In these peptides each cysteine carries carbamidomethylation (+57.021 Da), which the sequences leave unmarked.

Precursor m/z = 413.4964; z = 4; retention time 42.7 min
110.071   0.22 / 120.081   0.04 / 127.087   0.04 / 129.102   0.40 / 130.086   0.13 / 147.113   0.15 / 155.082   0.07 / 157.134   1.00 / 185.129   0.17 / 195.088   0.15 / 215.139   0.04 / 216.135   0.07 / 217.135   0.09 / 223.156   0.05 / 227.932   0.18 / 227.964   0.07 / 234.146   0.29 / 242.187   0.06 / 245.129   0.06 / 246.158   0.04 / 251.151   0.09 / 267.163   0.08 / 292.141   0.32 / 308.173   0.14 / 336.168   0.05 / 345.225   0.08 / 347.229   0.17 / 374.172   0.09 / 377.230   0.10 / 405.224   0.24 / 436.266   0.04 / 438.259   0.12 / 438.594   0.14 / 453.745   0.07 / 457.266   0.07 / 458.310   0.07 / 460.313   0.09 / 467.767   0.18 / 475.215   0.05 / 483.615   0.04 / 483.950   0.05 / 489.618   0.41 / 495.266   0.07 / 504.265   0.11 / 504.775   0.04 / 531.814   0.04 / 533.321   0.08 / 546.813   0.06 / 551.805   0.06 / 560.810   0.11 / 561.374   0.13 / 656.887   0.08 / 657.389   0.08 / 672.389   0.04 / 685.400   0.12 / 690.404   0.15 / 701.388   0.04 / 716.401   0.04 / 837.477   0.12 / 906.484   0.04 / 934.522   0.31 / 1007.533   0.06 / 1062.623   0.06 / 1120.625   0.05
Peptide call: ALPGHLKPFETLLSK (confidence 99%)
Calculated mass: 1649.9505 Da | Precursor mass error: +3.6 ppm | Bond coverage: 11 of 14 | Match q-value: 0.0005 | Measured neutral mass: 1649.956 Da | Stretches of unproven order: A1-L2, H5-L6, E10-T11
Annotation: 147.113 y1 +K; 234.146 y2 +S; 347.229 y3 +L; 460.313 y4 +L; 690.404 y6 +ET; 837.477 y7 +F; 934.522 y8 +P; 467.767 y8²⁺; 1062.623 y9 +K; 531.814 y9²⁺; 656.887 y11²⁺ +HL; 438.259 y11³⁺; 685.400 y12²⁺ +G; 457.266 y12³⁺; 489.618 y13³⁺ +P; 185.129 b2 +AL; 129.102 y1-H2O; 130.086 y1-NH3; 216.135 y2-H2O; 672.389 y6-H2O; 157.134 a2; 127.087 int. PG-CO; 155.082 int. PG; 195.088 int. GH; 215.139 int. TL; 217.135 int. PF-CO; 223.156 int. HL-CO; 242.187 int. LK; 245.129 int. PF; 251.151 int. HL; 292.141 int. PGH; 308.173 int. GHL; 374.172 int. PFE; 405.224 int. LPGH; 436.266 int. GHLK; 533.321 int. PGHLK; 701.388 int. PFETLL; 110.071 imm. H; 120.081 imm. F; 438.594 y11³⁺+i; 657.389 y11²⁺+i

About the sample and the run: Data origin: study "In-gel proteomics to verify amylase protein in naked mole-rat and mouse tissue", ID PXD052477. Species listed for the study: Mus musculus and Heterocephalus glaber. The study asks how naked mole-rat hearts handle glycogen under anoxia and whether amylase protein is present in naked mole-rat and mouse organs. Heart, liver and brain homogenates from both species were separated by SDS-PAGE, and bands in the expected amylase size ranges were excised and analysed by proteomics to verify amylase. Recorded for this sample: extract: in-gel tryptic digest. Peptides were produced with trypsin as the protease. Acquisition: HCD on Orbitrap Exploris 480.